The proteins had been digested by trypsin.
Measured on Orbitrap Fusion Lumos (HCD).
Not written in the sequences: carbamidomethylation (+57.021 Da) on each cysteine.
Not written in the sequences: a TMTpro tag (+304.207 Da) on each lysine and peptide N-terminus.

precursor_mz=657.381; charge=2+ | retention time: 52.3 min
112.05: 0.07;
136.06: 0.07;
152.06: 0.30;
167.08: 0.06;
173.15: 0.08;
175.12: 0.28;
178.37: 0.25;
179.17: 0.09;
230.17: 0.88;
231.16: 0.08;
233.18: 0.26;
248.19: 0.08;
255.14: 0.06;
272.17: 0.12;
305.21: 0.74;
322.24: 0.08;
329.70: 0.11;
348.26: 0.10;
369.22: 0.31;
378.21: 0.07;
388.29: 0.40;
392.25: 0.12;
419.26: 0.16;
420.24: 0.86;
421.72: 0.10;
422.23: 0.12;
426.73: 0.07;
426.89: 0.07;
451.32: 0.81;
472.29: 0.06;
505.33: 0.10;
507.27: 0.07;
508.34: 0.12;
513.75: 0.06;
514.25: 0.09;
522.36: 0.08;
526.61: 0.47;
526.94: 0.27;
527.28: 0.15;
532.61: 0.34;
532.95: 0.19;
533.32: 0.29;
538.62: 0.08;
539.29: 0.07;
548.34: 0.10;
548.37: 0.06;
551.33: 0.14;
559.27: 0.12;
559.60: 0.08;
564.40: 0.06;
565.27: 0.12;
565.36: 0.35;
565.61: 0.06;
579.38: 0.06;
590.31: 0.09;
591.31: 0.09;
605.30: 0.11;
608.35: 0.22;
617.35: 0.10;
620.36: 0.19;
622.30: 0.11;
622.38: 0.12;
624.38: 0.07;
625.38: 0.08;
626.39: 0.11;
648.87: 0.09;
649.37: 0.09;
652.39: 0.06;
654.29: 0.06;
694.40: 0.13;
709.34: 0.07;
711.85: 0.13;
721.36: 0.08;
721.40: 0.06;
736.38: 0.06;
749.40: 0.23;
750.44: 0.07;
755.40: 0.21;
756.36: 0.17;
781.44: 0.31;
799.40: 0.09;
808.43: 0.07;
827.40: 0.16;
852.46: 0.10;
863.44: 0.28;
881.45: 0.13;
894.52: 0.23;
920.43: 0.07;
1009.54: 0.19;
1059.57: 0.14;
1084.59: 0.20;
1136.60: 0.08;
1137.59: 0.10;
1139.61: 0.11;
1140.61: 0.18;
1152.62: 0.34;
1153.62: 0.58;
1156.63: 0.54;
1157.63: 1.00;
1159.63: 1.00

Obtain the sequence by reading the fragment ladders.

The precursor at m/z 657.381, charge 2+, has a neutral mass of 1312.747 Da.

y series, C-terminal end first, starting from the mass of water plus a proton (19.018):
y1 451.32: +432.30 = K(+304.21)
y2 508.34: +57.02 = G
y3 579.38: +71.04 = A
y4 694.40: +115.02 = D
y5 781.44: +87.04 = S
y6 894.52: +113.08 = L/I
The last y ion falls 419.23 short of MH+, which corresponds to D with the terminal +304.21

b fragments, read from the N-terminus, starting with one proton (1.007):
b1 420.24: +419.23 = D with the terminal +304.21
b2 533.32: +113.08 = L/I
b3 620.36: +87.04 = S
b ion 863.44: +243.08 = a mass that would fit D + Q, or E + N
Subtracting water and the last b ion from MH+: 432.30 = K(+304.21)

The matching sequence is DLSDAGK, which has a calculated mass of 1312.748 Da. Note that the steps do not separate L from I.

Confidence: 0.99
Labelled peaks:
451.32: y(1)
508.34: y(2)
579.38: y(3)
694.40: y(4)
781.44: y(5)
894.52: y(6)
420.24: b(1)
533.32: b(2)
620.36: b(3)
863.44: b(6)
392.25: a(1)
505.33: a(2)
648.87: p-NH3^2
305.21: intact tag
649.37: p-NH3^2+i